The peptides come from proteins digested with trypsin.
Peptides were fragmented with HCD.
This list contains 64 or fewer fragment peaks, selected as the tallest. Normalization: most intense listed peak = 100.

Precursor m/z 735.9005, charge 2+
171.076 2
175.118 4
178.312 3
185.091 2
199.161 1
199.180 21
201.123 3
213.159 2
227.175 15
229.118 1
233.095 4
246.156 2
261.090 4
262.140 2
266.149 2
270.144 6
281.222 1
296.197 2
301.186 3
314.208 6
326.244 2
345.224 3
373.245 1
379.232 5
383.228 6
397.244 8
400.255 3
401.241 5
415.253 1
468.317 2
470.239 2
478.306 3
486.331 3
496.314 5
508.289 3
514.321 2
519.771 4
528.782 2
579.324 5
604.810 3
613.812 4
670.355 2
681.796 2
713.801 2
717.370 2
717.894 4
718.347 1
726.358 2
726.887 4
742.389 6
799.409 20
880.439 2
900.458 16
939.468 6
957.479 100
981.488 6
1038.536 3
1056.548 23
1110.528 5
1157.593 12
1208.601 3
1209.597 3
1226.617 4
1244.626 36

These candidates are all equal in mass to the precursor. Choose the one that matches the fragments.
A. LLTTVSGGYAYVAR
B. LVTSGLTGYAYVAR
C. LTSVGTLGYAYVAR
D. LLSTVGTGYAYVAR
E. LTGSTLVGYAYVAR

Candidate D.

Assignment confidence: secure, 99%
Marked peaks:
957.479 y9
1244.626 y12
1056.548 y10
199.180 a2
799.409 y7
900.458 y8
227.175 b2
1157.593 y11
397.244 b4-H2O
939.468 y9-H2O
314.208 b3
742.389 y6
579.324 y5
496.314 b5-H2O
401.241 internal LSTV
726.887 prec-H2O 2+
1226.617 y12-H2O
613.812 y12-H2O 2+
175.118 y1
519.771 y10-H2O 2+
345.224 y3
486.331 a5
1038.536 y10-H2O
508.289 y4
201.123 internal LS
296.197 b3-H2O
514.321 b5
246.156 y2
528.782 y10 2+
670.355 y13-H2O 2+
470.239 y9-H2O 2+
415.253 b4